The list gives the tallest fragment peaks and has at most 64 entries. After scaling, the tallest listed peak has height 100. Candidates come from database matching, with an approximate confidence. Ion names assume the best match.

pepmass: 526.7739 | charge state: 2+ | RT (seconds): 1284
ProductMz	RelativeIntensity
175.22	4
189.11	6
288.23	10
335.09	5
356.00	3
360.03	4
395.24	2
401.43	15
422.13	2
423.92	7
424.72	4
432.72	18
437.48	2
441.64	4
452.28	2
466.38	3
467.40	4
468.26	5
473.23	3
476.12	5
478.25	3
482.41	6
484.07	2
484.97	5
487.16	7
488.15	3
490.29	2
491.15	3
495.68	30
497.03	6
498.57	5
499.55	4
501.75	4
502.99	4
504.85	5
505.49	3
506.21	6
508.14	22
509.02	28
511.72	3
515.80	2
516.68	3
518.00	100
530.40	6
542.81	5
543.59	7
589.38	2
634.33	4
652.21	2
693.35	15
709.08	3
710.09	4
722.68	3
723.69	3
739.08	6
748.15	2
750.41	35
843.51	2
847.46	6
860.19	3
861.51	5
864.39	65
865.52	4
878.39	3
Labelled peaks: 175.22 [y1 +R], 288.23 [y2 +I], 401.43 [y3 +I], 530.40 [y4 +E], 693.35 [y5 +Y], 750.41 [y6 +G], 864.39 [y7 +N], 432.72 [y7++], 189.11 [b2 +TS], 360.03 [b4 +NG], 652.21 [b6 +YE], 878.39 [b8 +II], 847.46 [y7-NH3], 506.21 [b5-NH3], 634.33 [b6-H2O], 861.51 [b8-NH3], 518.00 [parent-H2O++], 865.52 [y7 M+1]
ID: TSNGYEIIR 99%
Elemental formula: C45H73N13O16
Error: +3.2 ppm
Matched intensity: 56%
Bond coverage: 7 of 8
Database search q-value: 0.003
Protein: Foldase protein PrsA 1 (prsA1, Q88X05)
Protein's organism: Lactiplantibacillus plantarum
Measured neutral mass: 1051.533 Da
Residues the ladder does not order: T1-S2

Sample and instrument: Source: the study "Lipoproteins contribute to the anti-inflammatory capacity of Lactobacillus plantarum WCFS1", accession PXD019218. The sample material stems from Lactiplantibacillus plantarum WCFS1. Enzyme used for proteolysis: trypsin. Instrument: LTQ Orbitrap; fragmentation: CID. The fragment scans are low resolution (about ±0.5 m/z).